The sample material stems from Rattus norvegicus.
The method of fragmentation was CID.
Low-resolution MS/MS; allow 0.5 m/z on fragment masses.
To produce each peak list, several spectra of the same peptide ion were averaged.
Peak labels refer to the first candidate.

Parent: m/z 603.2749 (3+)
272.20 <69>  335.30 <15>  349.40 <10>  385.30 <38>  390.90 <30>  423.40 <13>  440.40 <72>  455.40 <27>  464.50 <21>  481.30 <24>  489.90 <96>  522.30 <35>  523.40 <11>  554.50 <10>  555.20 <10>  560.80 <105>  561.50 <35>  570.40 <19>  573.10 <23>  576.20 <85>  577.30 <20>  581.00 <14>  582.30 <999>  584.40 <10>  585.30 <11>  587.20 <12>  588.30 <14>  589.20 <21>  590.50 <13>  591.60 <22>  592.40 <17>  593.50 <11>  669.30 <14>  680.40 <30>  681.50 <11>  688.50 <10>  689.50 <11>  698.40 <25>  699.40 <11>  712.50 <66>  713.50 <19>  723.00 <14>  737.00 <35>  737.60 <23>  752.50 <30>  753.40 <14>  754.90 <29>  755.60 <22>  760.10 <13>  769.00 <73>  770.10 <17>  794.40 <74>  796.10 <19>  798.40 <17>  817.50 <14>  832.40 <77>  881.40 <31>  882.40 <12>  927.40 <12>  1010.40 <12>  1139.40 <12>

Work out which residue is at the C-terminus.
Arginine, i.e. R.

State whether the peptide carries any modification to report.
Reportable modification: yes; oxidation on M1 and oxidation on M10.

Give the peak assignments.
272.20 → y2
385.30 → y3
455.40 → y7-H2O++
464.50 → y7++
522.30 → y4
523.40 → y4 M+1
712.50 → b11++
752.50 → b6
753.40 → b6 M+1
769.00 → b12++
881.40 → b7
882.40 → b7 M+1

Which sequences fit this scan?
M[+15.9949]RETAFEEEM[+15.9949]HLPR, confident

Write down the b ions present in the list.
b6, b7, b11 and b12.

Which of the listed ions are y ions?
y2, y3, y4 and y7.

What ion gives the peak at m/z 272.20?
For m/z 272.20, the assignment is y2: the last 2 residues (PR), charge 1+.